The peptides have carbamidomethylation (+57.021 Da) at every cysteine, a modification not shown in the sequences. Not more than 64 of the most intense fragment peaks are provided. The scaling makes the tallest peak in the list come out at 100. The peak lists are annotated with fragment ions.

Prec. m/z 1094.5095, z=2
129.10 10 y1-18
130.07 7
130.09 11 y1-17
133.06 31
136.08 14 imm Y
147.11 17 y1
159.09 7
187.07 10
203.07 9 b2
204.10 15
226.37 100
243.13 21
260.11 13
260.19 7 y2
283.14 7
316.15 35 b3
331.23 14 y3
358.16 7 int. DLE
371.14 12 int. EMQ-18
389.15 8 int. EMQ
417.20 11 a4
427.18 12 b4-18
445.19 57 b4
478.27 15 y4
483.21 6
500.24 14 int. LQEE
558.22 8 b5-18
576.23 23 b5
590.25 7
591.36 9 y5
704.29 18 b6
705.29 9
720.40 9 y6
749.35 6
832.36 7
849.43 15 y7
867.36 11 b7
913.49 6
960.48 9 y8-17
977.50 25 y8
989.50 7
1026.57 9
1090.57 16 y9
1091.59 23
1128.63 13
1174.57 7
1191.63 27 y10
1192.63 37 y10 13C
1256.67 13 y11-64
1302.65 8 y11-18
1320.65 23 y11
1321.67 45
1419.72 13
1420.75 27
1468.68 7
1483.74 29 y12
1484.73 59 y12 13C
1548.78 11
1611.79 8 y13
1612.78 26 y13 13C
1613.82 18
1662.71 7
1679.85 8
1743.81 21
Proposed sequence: SDLEMQYETLQEELM(ox)ALK as its M+1 isotope, 0.80; else SDLEMQ(deam)YETLQEELM(ox)ALK, 0.05
Protein match: Keratin, type I cytoskeletal 9 (KRT9, P35527); Position in protein: 272-289; Species: Homo sapiens

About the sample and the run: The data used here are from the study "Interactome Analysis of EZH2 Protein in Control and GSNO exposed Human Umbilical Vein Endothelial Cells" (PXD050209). Source species: Homo sapiens. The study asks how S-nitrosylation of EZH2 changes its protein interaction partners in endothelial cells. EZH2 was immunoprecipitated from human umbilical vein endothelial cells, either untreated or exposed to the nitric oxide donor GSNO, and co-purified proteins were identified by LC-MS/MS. Sample details: strain: HUVEC; material: endothelial cell lysate; extract: EZH2 immunoprecipitate. Proteolytic enzyme: trypsin. Instrument used: Orbitrap Exploris 240. Fragmentation used: HCD.